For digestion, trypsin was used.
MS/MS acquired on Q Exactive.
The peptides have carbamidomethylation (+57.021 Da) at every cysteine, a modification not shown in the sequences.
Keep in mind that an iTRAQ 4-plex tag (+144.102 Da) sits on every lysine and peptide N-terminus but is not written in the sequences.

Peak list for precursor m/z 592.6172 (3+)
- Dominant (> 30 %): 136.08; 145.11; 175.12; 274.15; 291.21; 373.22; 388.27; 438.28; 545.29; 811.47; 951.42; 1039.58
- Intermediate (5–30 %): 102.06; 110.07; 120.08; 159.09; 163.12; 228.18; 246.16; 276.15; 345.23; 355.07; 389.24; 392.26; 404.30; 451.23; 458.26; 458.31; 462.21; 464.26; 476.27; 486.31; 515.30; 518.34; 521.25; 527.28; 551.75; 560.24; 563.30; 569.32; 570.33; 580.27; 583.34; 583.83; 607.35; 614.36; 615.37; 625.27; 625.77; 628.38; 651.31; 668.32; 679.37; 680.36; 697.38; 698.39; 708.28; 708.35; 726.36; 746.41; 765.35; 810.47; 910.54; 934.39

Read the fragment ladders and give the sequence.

With m/z 592.6172 and charge 3+, the precursor has a neutral mass of 1774.830 Da.

In the y series, reading runs from the C-terminus and begins at water plus a proton (19.018):
y1 175.12: +156.10 = R
y3 451.23: +276.11 = a gap, perhaps E + F
y4 580.27: +129.04 = E
y5 651.31: +71.04 = A
y6 765.35: +114.04 = N
y(n) 951.42: +186.07 = a gap, perhaps W, or A + D, or E + G
Mass difference, last y ion to MH+: 824.42 = a gap (residues unknown)

Series: b; read from: N-terminus; start: a proton (1.007):
b1 276.15: +275.14 = M with the terminal +144.10
b2 389.24: +113.09 = L/I
b3 476.27: +87.03 = S
b4 563.30: +87.03 = S
b5 726.36: +163.06 = Y

Between the cleavages of b 726.36 and y 951.42, by the precursor mass: 99.06 = V

Sequence with mass gaps: MLSSYV<186.07>NAE<276.11>R. L = Leu or Ile.

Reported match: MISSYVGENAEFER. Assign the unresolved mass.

186.07: GE, 186.064 by calculation
276.11: FE, 276.111 by calculation
Total: 1774.832 Da calculated, 1774.830 Da from the precursor.

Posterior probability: 0.99
Ion assignments: 175.12 = y1; 451.23 = y3; 580.27 = y4; 651.31 = y5; 765.35 = y6; 951.42 = y8; 276.15 = b1; 389.24 = b2; 476.27 = b3; 563.30 = b4; 726.36 = b5; 934.39 = y8-NH3; 458.26 = b3-H2O; 545.29 = b4-H2O; 708.35 = b5-H2O; 102.06 = E immonium; 120.08 = F immonium; 136.08 = Y immonium; 145.11 = tag ion